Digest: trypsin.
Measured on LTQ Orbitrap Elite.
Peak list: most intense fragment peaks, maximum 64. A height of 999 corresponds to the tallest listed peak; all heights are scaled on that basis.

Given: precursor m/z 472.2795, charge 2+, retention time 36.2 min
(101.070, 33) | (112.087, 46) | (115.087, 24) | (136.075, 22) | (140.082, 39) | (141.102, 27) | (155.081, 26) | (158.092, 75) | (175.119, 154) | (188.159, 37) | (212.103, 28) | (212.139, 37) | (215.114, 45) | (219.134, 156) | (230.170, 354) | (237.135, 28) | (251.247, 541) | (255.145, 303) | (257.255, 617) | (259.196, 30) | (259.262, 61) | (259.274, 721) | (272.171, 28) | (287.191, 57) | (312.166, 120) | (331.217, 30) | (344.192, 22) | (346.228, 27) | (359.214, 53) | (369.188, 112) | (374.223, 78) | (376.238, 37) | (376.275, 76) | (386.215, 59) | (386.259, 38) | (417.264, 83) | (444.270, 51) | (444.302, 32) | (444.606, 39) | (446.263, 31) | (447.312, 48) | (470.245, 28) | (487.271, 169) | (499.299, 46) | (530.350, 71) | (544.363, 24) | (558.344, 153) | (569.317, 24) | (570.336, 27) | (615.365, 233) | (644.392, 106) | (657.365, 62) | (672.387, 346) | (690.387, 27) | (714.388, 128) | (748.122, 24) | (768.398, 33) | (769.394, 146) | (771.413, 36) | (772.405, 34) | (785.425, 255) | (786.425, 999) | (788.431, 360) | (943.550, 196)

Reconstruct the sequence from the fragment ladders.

Given a precursor m/z of 472.2795 and a charge of 2+, the neutral mass equals 942.544 Da.

y series, read from the C-terminus, starting from water plus a proton (19.018):
y1 175.119: +156.101 = R
y2 272.171: +97.052 = P
y ion 386.215: +114.044 = a gap consistent with N, or G + G
y ion 499.299: +113.084 = L/I
y ion 570.336: +71.037 = A
y ion 657.365: +87.029 = S
Difference between MH+ and the last y ion: 286.19 = G with the terminal +229.16

b series, reading in from the N-terminus, initial value a proton (1.007):
b1 287.191: +286.184 = G with the terminal +229.16
b2 374.223: +87.032 = S
b4 558.344: +184.121 = perhaps A + L/I (order unknown)
b5 615.365: +57.021 = G
b6 672.387: +57.022 = G
Step from the last b ion to MH+ less water: 253.15 = perhaps P + R (order unknown)

The matched sequence, (tmt)-GSAIGGPR, has a theoretical mass of 942.545 Da. Note that the steps do not separate L from I.

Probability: 99%
Marked peaks: cleaved tag (230.170), b6 (672.387), y2-NH3 (255.145), b5 (615.365), p (943.550), y1 (175.119), b4 (558.344), y3-NH3 (312.166), y4-NH3 (369.188), a6 (644.392), a3 (417.264), b2 (374.223), y1-NH3 (158.092), a4 (530.350), y7 (657.365), y4 (386.215), b1 (287.191), y5 (499.299), imm(R-NH3) (112.087), a1 (259.196), int(GGP) (212.103), y2 (272.171), a2 (346.228), y6 (570.336)